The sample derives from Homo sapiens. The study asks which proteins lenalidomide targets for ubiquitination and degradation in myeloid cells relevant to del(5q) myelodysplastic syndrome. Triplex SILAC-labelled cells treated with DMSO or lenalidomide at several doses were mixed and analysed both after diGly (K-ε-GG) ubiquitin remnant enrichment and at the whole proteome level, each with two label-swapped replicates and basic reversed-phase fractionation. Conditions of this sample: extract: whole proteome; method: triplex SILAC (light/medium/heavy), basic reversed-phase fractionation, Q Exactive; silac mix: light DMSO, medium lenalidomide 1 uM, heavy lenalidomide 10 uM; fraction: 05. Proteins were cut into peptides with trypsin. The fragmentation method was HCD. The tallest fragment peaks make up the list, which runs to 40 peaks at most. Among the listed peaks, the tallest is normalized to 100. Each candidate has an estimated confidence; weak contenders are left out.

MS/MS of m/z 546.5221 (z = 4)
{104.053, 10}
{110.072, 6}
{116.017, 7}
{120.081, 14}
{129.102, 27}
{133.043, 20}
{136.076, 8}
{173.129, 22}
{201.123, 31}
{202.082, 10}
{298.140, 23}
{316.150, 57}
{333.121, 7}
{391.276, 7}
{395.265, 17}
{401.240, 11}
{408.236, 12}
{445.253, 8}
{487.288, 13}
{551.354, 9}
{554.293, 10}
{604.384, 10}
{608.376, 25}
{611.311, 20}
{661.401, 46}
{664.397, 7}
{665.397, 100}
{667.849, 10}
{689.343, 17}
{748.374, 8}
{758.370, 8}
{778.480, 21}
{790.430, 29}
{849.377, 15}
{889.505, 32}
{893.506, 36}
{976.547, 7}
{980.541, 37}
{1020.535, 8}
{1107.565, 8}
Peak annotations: 661.401 y6, 790.430 y7, 889.505 y8, 445.253 y8++, 1020.535 y9, 1107.565 y10, 554.293 y10++, 611.311 y11++, 667.849 y12++, 487.288 b5, 689.343 b7, 849.377 b8, 129.102 y1-H2O, 333.121 int. NSM, 104.053 imm. M, 133.043 imm. C(cam)
Top hit: KISSASDC(cam)INSMVEGSELKK (90%)
Formula: C89H155N25O34S2
Monoisotopic mass: 2182.0610 Da
Mass error: -0.8 ppm
Bonds covered: 9 of 19
Source protein: Inactive phospholipase C-like protein 2 (PLCL2, Q9UPR0)